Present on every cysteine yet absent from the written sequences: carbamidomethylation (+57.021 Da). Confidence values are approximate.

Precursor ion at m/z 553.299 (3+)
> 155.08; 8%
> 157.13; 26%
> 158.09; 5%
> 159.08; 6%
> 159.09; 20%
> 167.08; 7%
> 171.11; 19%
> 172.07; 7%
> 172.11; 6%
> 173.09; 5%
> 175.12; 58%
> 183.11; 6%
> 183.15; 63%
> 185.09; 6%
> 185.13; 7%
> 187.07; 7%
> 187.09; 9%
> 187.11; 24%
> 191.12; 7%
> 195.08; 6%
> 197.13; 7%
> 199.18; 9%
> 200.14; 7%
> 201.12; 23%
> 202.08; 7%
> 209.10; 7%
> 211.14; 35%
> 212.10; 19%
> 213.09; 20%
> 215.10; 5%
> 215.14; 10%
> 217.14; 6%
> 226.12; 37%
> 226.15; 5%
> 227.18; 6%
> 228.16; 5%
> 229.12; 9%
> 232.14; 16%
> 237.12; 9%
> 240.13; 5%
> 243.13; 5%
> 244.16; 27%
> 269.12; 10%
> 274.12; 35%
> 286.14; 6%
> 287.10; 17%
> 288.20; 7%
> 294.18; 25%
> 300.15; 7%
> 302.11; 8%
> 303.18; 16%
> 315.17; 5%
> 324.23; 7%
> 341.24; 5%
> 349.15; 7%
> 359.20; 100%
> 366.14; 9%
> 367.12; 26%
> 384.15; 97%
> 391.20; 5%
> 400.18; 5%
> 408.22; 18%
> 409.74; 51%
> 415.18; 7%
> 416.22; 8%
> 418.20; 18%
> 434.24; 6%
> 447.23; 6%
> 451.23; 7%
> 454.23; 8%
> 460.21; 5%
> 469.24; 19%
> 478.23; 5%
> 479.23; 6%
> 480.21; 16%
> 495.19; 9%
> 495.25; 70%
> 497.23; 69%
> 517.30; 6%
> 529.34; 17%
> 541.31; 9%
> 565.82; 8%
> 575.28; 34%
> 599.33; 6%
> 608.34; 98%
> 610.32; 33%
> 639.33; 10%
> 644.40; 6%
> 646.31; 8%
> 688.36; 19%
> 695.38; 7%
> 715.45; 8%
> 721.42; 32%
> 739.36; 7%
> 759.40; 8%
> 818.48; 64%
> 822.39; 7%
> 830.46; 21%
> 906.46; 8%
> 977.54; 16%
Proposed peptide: PNGDIIETPIISNFK [firm, 99%]
Modifications: none
Chemical formula: C75H120N18O24
Calculated mass: 1656.8723 Da
Explained intensity: 43%
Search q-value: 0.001
Protein: DNA-directed RNA polymerase subunit beta' (rpoC, Q5LMQ6)
Protein's organism: Ruegeria pomeroyi
Observed mass: 1656.875 Da
Stretches of unproven order: P1-N2, F14-K15
Peak labels:
195.08  b2-NH3
212.10  b2
269.12  b3
286.14  internal GDI
287.10  internal NGD
294.18  y2
315.17  internal ISN
324.23  internal PII
349.15  internal SNF
366.14  b4-H2O
367.12  b4-NH3
384.15  b4
391.20  y3-NH3
400.18  internal NGDI
408.22  y3
409.74  y7²⁺
469.24  a5
478.23  y4-NH3
479.23  b5-H2O
480.21  b5-NH3
495.25  y4
497.23  b5
608.34  y5
610.32  b6
695.38  y12²⁺
721.42  y6
739.36  b7
818.48  y7
822.39  b8-H2O

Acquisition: Species listed for the study: Alteromonas macleodii and Ruegeria pomeroyi DSS-3. The sample: strain: DSS-3; material: cells; medium: acetate. Protein digestion was performed with trypsin. For these measurements the instrument was Orbitrap Fusion.